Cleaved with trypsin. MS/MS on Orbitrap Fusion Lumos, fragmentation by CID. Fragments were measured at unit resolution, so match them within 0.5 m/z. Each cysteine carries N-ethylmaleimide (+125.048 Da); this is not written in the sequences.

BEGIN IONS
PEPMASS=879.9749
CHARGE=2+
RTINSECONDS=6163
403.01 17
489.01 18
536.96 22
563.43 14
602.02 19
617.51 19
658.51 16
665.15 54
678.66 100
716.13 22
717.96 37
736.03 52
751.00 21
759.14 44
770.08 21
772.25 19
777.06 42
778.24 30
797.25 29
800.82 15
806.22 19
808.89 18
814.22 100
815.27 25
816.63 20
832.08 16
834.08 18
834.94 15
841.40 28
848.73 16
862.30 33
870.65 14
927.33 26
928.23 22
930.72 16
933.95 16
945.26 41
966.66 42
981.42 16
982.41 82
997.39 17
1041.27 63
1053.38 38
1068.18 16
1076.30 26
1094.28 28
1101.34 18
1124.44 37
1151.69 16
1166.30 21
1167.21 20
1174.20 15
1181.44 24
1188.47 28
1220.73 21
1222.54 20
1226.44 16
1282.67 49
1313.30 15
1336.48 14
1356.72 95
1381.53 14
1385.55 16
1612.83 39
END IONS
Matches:
#1 TYLVTGAAGFIGANYLK | 0.65
#2 TYLVTGAAGFIGANYIK | 0.35
The I/L forms fit the peaks equally well.
Labelled peaks (top candidate): 665.15 y6, 759.14 b8-H2O, 806.22 a9, 870.65 parent-H2O++, 981.42 b10, 982.41 y9, 1053.38 y10, 1094.28 b11, 1124.44 y11, 1181.44 y12, 1222.54 b13, 1282.67 y13, 1336.48 b14, 1381.53 y14